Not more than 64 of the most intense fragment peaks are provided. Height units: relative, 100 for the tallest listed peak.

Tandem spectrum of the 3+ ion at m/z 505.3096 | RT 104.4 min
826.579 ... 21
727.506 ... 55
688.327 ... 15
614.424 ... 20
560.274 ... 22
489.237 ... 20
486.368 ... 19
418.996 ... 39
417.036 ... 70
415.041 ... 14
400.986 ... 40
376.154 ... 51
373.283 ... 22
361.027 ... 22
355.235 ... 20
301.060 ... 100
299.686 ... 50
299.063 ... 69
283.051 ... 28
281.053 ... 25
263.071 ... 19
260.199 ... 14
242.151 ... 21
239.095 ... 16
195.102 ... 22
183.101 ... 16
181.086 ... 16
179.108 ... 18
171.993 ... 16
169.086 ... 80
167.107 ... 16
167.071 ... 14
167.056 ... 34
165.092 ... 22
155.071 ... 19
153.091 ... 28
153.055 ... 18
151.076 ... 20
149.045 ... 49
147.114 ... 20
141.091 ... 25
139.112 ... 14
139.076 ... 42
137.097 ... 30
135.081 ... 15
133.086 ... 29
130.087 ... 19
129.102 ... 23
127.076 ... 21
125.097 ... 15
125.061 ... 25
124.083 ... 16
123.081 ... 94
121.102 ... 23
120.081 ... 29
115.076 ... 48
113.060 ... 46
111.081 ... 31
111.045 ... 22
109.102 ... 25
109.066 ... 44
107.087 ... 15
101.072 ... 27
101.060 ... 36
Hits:
#1 M(ox)DILAQVLQILLK | 99%
Chemical formula: C69H124N16O19S
Precursor mass error: +7.9 ppm
Matched intensity: 19%
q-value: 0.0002
Order not shown by the fragments: M1-D2
Peak annotations:
147.114 → y1
260.199 → y2
373.283 → y3
486.368 → y4
614.424 → y5
727.506 → y6
826.579 → y7
263.071 → b2
376.154 → b3
489.237 → b4
560.274 → b5
688.327 → b6
129.102 → y1-H2O
130.087 → y1-NH3
101.072 → imm Q

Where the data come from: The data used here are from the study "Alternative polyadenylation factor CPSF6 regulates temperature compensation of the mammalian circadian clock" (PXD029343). Sample origin: Homo sapiens. Digestion: trypsin. Which instrument and fragmentation? Q Exactive HF and HCD.